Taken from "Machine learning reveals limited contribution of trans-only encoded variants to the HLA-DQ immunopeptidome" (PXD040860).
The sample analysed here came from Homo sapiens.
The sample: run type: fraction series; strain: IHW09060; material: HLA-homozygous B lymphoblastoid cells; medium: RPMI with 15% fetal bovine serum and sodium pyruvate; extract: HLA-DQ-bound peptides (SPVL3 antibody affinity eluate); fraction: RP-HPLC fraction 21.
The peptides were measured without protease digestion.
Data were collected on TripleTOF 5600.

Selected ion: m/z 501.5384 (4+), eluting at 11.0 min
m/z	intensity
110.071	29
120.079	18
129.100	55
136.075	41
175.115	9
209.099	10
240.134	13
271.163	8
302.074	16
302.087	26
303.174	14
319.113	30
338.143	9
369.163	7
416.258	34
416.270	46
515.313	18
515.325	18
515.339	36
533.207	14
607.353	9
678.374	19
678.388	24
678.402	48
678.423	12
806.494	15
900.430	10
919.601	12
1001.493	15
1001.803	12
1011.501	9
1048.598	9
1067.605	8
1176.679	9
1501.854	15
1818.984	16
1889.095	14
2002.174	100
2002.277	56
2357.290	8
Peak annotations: y1 +R 175.115, y2 +Q 303.174, y3 +I 416.258, y4 +V 515.325, y5 +Y 678.388, y6 +K 806.494, y7 +L 919.601, y8 +E 1048.598, y9 +K 1176.679, y14 1818.984, internal-AHE 338.143, immonium H 110.071, immonium F 120.079, immonium Y 136.075
Top hit: LAHEKFTKELKYVIQR (99%)
Calculated monoisotopic mass: 2002.1364 Da
Error: -5.9 ppm
Matched intensity: 30%
Bond coverage: 10 of 15
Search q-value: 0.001
From protein: C-Maf-inducing protein (CMIP, Q8IY22)
Organism: Homo sapiens
Measured neutral mass: 2002.124 Da